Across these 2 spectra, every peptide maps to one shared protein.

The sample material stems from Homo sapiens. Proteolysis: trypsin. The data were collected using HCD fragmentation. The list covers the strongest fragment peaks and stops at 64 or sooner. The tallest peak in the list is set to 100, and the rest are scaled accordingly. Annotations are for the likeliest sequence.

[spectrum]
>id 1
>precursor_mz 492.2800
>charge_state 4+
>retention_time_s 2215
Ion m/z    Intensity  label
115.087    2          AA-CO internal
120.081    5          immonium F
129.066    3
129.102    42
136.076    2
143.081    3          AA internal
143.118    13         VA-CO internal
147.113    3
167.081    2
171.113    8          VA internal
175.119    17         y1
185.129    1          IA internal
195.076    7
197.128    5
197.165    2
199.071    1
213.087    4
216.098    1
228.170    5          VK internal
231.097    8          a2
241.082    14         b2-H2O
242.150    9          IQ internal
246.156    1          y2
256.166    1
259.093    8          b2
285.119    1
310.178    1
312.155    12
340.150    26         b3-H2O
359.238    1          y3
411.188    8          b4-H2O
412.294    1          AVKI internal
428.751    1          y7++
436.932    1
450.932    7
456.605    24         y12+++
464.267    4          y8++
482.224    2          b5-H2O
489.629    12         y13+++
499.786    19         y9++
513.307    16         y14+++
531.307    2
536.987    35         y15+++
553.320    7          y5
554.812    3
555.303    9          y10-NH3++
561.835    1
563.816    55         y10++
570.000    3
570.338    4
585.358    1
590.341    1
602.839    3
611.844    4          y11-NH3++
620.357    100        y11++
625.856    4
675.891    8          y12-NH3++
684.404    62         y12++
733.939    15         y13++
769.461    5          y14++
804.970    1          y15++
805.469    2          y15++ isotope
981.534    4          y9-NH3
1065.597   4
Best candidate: EEVAAVKIQAAFRGHIAR [confident]

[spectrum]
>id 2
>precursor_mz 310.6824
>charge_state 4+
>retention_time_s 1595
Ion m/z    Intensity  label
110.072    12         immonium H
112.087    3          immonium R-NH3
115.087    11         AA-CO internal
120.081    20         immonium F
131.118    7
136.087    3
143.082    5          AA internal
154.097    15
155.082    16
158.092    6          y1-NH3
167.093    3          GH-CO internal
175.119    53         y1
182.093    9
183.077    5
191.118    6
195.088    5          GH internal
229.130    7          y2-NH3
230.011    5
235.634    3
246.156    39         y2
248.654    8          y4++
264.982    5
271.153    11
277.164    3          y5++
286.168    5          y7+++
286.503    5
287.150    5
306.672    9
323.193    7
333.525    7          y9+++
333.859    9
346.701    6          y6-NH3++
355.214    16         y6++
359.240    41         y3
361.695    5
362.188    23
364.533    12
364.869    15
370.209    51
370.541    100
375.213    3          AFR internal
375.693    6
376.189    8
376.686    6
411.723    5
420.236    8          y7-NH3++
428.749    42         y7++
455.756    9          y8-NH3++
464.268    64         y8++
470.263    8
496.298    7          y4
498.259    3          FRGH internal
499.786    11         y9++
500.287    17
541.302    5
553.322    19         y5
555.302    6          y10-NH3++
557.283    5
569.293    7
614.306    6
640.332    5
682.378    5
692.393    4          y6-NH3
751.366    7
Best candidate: IQAAFRGHIAR [confident]

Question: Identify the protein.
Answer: Sperm surface protein Sp17 (SPA17, Q15506).

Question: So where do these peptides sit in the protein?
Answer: EEVAAVKIQAAFRGHIAR (114-131), IQAAFRGHIAR (121-131).

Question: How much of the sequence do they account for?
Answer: They account for 18 of the protein's 151 residues (12%).